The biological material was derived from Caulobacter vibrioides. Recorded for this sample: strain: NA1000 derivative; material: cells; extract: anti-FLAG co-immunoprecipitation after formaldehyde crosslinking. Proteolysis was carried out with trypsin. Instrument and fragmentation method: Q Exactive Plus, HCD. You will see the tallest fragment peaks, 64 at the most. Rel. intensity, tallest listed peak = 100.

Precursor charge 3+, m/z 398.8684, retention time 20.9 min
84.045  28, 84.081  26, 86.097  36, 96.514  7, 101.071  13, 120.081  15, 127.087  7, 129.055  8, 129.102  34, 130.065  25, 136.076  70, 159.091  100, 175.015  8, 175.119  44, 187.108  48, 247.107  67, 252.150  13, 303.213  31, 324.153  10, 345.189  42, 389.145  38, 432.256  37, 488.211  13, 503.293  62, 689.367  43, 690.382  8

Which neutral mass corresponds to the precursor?
The value is 1193.583 Da, the product of (m/z − 1.00728) and 3.

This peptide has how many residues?
Residues: 9.

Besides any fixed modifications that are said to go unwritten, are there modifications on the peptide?
The answer is no.

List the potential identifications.
QYDVWAEKR
Match confidence: high

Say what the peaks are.
- 84.045: E-H2O immonium
- 84.081: K-NH3 immonium
- 101.071: a1
- 136.076: Y immonium
- 159.091: W immonium
- 175.119: y1
- 252.150: y4 2+
- 303.213: y2
- 345.189: y5 2+
- 389.145: b3-H2O
- 432.256: y3
- 488.211: b4-H2O
- 503.293: y4
- 689.367: y5